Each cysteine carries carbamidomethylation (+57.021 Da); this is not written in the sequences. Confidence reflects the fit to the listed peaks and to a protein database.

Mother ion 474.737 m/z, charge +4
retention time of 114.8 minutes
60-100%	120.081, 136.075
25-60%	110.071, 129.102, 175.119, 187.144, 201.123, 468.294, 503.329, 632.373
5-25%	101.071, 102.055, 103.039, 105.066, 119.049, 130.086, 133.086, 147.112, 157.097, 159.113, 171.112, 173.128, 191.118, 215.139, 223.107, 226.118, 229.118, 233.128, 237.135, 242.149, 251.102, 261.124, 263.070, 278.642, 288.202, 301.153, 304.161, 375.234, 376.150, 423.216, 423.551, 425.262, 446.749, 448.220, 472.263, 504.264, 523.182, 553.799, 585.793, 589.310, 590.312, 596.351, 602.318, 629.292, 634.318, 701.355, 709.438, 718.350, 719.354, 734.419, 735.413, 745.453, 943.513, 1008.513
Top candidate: YKSYSPYDM[Oxidation]LESIRK
Assignment confidence: very strong, 99%
Competing matches: none found
Formula: C85H130N20O27S
Calculated monoisotopic mass: 1894.9135 Da
Cleavages seen: 8 of 14
Fragment annotation:
147.112 y1
503.329 y4
632.373 y5
745.453 y6
446.749 y7^2+
504.264 y8^2+
585.793 y9^2+
634.318 y10^2+
423.216 y10^3+
629.292 b5
129.102 y1-18
130.086 y1-17
943.513 y8-64
472.263 y8-64^2+
602.318 y10-64^2+
376.150 internal PYD
523.182 internal PYDM[Oxidation]
102.055 Imm-E
136.075 Imm-Y
423.551 y10^3+ isotope

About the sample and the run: The sample derives from Homo sapiens. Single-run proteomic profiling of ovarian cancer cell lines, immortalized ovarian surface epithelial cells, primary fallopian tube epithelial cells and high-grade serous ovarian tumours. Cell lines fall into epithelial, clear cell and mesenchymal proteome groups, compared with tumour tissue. Experimental condition: material: cell line; strain: OVCA433. Digested with trypsin. Precursors were fragmented using HCD.